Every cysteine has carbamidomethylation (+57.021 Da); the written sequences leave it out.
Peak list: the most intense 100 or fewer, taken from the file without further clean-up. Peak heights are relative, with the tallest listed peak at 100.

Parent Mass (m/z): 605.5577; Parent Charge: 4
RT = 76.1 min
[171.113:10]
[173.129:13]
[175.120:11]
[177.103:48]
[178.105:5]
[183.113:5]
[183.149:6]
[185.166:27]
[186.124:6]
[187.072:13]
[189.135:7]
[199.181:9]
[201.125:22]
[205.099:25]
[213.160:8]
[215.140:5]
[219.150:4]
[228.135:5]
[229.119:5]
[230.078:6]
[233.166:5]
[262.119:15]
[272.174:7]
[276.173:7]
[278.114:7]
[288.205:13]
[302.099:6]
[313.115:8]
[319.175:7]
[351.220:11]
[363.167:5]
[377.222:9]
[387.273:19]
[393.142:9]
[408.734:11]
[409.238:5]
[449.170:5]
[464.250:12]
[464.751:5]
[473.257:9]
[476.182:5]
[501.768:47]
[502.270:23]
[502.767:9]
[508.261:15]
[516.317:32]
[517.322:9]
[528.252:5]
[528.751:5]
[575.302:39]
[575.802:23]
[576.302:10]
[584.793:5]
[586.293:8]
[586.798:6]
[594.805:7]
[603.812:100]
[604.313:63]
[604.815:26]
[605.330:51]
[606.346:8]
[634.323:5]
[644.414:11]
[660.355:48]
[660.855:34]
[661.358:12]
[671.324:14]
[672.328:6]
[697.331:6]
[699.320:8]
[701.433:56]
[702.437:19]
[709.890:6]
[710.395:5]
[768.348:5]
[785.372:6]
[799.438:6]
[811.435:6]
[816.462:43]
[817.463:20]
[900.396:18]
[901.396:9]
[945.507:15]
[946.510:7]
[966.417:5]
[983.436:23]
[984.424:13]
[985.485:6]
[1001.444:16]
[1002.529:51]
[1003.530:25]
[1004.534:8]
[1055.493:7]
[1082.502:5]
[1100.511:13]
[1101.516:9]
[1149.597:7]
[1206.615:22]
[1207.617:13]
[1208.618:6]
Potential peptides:
* KFTMYNDTVIGFGEDGKEVVR[+14.0157], probable
Mods: methylation on R21 | Calculated monoisotopic mass: 2418.1889 Da | Precursor error: +5.3 ppm | Share of listed intensity explained: 86% | From protein: Nitrite oxidoreductase subunit B (narH, Q1PZD5) | Location: 372-392 | Observed mass: 2418.202 Da | Order not fixed by the main ion series: K1-F2
Peak labels:
- internal IG, 171.113
- internal TV-CO, 173.129
- internal GF-CO, 177.103
- internal GF-CO iso1, 178.105
- internal TV-H2O, 183.113
- internal VI-CO, 185.166
- internal GK, 186.124
- internal GE, 187.072
- y1, 189.135
- internal TV, 201.125
- internal GF, 205.099
- internal VI, 213.160
- internal EV, 229.119
- internal ND, 230.078
- internal GFG, 262.119
- b2, 276.173
- internal YN, 278.114
- y2, 288.205
- internal GED, 302.099
- y6^2, 351.220
- b3, 377.222
- y3, 387.273
- internal YND, 393.142
- y7^2, 408.734
- y7^2 iso1, 409.238
- internal FGED, 449.170
- y8-H2O^2, 464.250
- y8-H2O^2 iso1, 464.751
- y8^2, 473.257
- y9^2, 501.768
- y9^2 iso1, 502.270
- y9^2 iso2, 502.767
- b4, 508.261
- y4, 516.317
- y4 iso1, 517.322
- y10^2, 575.302
- y10^2 iso1, 575.802
- y10^2 iso2, 576.302
- y11-H2O^2, 594.805
- y11^2, 603.812
- y11^2 iso1, 604.313
- y11^2 iso2, 604.815
- y5, 644.414
- y12^2, 660.355
- y12^2 iso1, 660.855
- y12^2 iso2, 661.358
- b5, 671.324
- b5 iso1, 672.328
- y6, 701.433
- y6 iso1, 702.437
- y13^2, 709.890
- y13^2 iso1, 710.395
- b6-NH3, 768.348
- b6, 785.372
- y7-NH3, 799.438
- y7, 816.462
- y7 iso1, 817.463
- b7, 900.396
- b7 iso1, 901.396
- y8, 945.507
- y8 iso1, 946.510
- b8-H2O, 983.436
- b8-NH3, 984.424
- b8, 1001.444
- y9, 1002.529
- y9 iso1, 1003.530
- y9 iso2, 1004.534
- b9-H2O, 1082.502
- b9, 1100.511
- b9 iso1, 1101.516
- y10, 1149.597
- y11, 1206.615
- y11 iso1, 1207.617
- y11 iso2, 1208.618

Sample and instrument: The study's record names Candidatus Kuenenia stuttgartensis and Candidatus Brocadia sapporoensis. The protease used was trypsin. Fragmentation by HCD; spectra measured on Q Exactive.